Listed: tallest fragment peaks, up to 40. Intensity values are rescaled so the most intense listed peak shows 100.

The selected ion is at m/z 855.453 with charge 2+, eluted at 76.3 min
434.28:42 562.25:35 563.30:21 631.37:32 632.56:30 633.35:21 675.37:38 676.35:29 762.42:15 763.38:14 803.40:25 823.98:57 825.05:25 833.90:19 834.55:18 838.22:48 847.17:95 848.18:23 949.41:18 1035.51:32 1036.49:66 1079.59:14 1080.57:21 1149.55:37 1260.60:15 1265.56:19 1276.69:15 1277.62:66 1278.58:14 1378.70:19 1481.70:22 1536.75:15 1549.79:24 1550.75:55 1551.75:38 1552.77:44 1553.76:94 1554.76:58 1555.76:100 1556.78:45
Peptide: [TMTpro]-EQLSTSENALTGR [99%]
Modifications: a TMTpro tag on the N-terminus | Elemental formula: C64[13C]7H121N19[15N]2O27 | Theoretical neutral mass: 1708.8916 Da | Source protein: Aryl hydrocarbon receptor nuclear translocator (ARNT, P27540) | Residues: 223-235 | Organism: Homo sapiens | Neutral mass: 1708.891 Da | Stretches of unproven order: T5-E7, N8-R13
Annotated peaks:
434.28 42 b1
562.25 35 b2
563.30 21 none
631.37 32 y6
632.56 30 none
633.35 21 none
675.37 38 b3
676.35 29 none
762.42 15 b4
763.38 14 none
803.40 25 none
823.98 57 none
825.05 25 none
833.90 19 none
834.55 18 none
838.22 48 none
847.17 95 none
848.18 23 none
949.41 18 none
1035.51 32 y10
1036.49 66 none
1079.59 14 b7
1080.57 21 none
1149.55 37 none
1260.60 15 none
1265.56 19 none
1276.69 15 y12
1277.62 66 none
1278.58 14 none
1378.70 19 none
1481.70 22 none
1536.75 15 none
1549.79 24 none
1550.75 55 none
1551.75 38 none
1552.77 44 none
1553.76 94 none
1554.76 58 none
1555.76 100 none
1556.78 45 none

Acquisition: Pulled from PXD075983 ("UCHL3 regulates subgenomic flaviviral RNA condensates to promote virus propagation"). The biological source of the sample is Homo sapiens. Conditions of this sample: strain: HEK293; material: streptavidin pulldown of cell lysate; extract: biotinylated proteins (BASU proximity labelling, streptavidin enrichment); mixed conditions: ZIKV sfRNA-BoxB or control RNA motif, Zika virus or mock infection. Digestion was done with trypsin. MS instrument: Q Exactive HF | fragmentation: CID. The fragment scans are low resolution (about ±0.5 m/z).